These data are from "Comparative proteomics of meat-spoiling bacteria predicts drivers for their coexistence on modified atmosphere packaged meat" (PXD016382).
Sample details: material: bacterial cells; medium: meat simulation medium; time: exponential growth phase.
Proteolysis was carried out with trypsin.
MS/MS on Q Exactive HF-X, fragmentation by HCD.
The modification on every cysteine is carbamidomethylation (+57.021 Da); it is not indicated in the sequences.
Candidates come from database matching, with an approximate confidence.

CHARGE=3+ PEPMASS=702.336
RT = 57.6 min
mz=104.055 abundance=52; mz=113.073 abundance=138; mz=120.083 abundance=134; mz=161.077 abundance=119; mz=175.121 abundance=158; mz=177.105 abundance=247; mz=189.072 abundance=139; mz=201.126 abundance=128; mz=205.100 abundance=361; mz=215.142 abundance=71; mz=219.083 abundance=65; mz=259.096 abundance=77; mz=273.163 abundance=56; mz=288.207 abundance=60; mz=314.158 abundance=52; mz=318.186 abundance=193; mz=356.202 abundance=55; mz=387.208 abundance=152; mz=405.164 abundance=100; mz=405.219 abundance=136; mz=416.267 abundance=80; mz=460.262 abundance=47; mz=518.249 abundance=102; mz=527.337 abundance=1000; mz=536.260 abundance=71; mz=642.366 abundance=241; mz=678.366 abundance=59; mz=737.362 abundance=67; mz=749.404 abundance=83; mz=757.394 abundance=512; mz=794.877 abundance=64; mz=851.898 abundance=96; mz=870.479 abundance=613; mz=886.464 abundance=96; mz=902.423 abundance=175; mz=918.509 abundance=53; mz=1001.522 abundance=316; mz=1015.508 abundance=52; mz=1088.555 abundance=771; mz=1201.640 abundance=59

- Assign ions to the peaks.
  175.12 = y1 +R; 288.21 = y2 +L; 416.27 = y3 +Q; 678.37 = y5 +FD; 749.40 = y6 +A; 886.46 = y7 +H; 1015.51 = y8 +E; 737.36 = y12^2; 794.88 = y13^2 +D; 851.90 = y14^2 +N; 902.42 = y15^2 +T; 189.07 = b2 +GM; 161.08 = a2; 104.06 = Imm-M; 120.08 = Imm-F

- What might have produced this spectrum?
  GMITNDTEDLEHAFDQLR (99%)

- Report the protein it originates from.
  Carbamoyl phosphate synthase small chain (carA, A0AAW8RB99, Carnobacterium divergens), residues 128 to 145.